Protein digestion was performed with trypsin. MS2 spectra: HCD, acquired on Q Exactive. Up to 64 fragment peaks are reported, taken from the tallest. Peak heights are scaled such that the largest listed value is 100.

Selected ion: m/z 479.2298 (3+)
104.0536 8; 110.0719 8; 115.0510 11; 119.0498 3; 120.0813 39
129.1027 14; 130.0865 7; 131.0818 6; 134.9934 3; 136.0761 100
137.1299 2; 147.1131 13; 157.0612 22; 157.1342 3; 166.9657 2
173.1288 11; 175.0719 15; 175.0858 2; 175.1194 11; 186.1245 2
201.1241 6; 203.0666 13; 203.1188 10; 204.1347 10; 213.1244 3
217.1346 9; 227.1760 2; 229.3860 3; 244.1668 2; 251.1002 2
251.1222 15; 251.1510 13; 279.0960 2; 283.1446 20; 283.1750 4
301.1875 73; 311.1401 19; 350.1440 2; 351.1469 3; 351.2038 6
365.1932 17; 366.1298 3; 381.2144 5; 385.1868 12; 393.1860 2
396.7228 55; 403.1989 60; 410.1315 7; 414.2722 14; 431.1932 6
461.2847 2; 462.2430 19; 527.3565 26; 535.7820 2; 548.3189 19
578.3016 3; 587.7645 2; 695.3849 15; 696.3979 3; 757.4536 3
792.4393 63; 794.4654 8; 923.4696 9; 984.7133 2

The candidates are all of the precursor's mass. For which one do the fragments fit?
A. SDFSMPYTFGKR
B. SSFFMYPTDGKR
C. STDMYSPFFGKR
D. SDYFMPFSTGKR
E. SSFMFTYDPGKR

D fits best.

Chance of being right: 0.99
Annotated peaks: 175.1194 (y(1)+) | 461.2847 (y(4)+) | 548.3189 (y(5)+) | 695.3849 (y(6)+) | 792.4393 (y(7)+) | 396.7228 (y(7)++) | 462.2430 (y(8)++) | 535.7820 (y(9)++) | 203.0666 (b(2)+) | 366.1298 (b(3)+) | 175.0719 (a(2)+) | 186.1245 (int. GK) | 279.0960 (int. DY) | 283.1446 (int. YF-CO) | 311.1401 (int. YF) | 104.0536 (immonium M) | 120.0813 (immonium F) | 136.0761 (immonium Y)